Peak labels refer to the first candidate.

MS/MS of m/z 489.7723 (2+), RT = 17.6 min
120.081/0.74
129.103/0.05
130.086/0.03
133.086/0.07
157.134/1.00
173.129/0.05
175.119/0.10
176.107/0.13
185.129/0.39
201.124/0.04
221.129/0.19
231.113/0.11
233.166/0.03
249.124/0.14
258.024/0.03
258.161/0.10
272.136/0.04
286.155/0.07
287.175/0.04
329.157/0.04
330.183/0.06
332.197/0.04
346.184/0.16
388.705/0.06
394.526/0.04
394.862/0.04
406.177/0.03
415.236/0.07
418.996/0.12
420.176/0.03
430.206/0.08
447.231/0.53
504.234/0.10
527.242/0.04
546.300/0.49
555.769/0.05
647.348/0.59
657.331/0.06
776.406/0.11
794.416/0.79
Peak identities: 157.13: a2 | 794.42: y7 | 120.08: F immonium | 647.35: y6 | 447.23: y4 | 546.30: y5 | 185.13: b2 | 221.13: int. FT-28 | 346.18: y3 | 249.12: int. FT | 776.41: y7-18 | 231.11: int. FT-18 | 175.12: y1 | 430.21: y4-17 | 415.24: b4-18 | 388.71: y7-18^2+ | 173.13: int. TV-28 | 332.20: b3 | 272.14: y2-17 | 329.16: y3-17 | 201.12: int. TV
Top candidate: AIFTVTGNR
Probability: 0.98
Modified residues: none
Monoisotopic mass: 977.5294 Da
Explained intensity: 84%
Backbone bonds with an ion: 6 of 8
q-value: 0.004
Protein match: Big-1 domain-containing protein (BIY37_00310, A0A1V6M3I7)

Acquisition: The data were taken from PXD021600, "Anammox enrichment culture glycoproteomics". Organisms in this study: Candidatus Kuenenia stuttgartensis and Candidatus Brocadia sapporoensis. Sample details: material: enrichment culture biomass. Peptides were generated by digestion with trypsin. Run on Q Exactive, fragmented with HCD.